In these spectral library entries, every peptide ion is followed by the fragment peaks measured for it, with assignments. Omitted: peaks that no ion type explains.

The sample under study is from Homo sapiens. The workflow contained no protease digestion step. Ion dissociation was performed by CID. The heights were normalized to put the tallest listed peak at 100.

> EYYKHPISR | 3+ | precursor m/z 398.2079
    236.648; 16 y4^2
    262.151; 2 y2
    352.164; 2 b5-18^2
    355.196; 1 y8^3
    375.234; 1 y3
    392.205; 100 p-18^3
    450.757; 3 y7^2
    472.287; 2 y4
    703.322; 2 b5-18
Estimated confidence: very high, 99%

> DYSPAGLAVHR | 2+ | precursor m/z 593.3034
    251.102; 29 a2
    279.098; 8 b2
    312.177; 13 y2
    366.130; 17 b3
    410.743; 100 y8^2
    454.259; 82 y9^2
    482.284; 27 y4
    535.791; 49 y10^2
    584.295; 36 p-18^2
    652.392; 28 y6
    723.421; 15 y7
    820.482; 52 y8
Estimated confidence: very high, 99%

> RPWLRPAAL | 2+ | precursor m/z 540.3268
    237.133; 3 b2-17
    240.133; 4 internal-PAA
    254.159; 4 b2
    355.216; 9 b5^2
    371.226; 10 y4
    395.230; 13 b6-17^2
    422.235; 4 b3-18
    430.744; 6 b7-17^2
    439.260; 7 b7^2
    462.277; 10 y8^2
    474.780; 22 b8^2
    527.324; 3 y5
    531.327; 85 p-18^2
    531.825; 100 p-17^2
    553.322; 5 b4
    640.405; 8 y6
    692.406; 14 b5-17
    709.423; 3 b5
    826.489; 6 y7
    860.484; 10 b7-17
    923.547; 53 y8
    931.515; 5 b8-17
Estimated confidence: very high, 99%

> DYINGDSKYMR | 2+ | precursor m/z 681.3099
    251.103; 45 a2
    279.097; 28 b2
    306.156; 6 y2
    392.177; 7 b3
    400.184; 4 y6^2
    428.701; 8 y7^2
    469.224; 24 y3
    477.211; 7 y8-17^2
    485.724; 36 y8^2
    533.256; 8 y9-18^2
    533.746; 13 y9-17^2
    542.266; 79 y9^2
    563.253; 4 b5
    597.306; 12 y4
    623.798; 75 y10^2
    672.306; 29 p-18^2
    672.802; 59 p-17^2
    684.346; 13 y5
    799.374; 16 y6
    856.399; 43 y7
    953.413; 24 y8-17
    970.441; 100 y8
    1056.452; 5 b9
    1083.517; 12 y9
Estimated confidence: very high, 99%

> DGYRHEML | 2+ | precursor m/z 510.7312
    263.142; 11 y2
    315.143; 4 b5^2
    374.174; 3 y3-18
    379.664; 64 b6^2
    424.708; 4 y6^2
    436.179; 4 b7-18^2
    436.672; 5 b7-17^2
    444.217; 4 y7-18^2
    445.185; 100 b7^2
    453.218; 87 y7^2
    501.726; 25 p-18^2
    502.220; 16 p-17^2
    629.279; 14 b5
    685.346; 4 y5
    758.322; 26 b6
    889.361; 3 b7
Estimated confidence: very high, 99%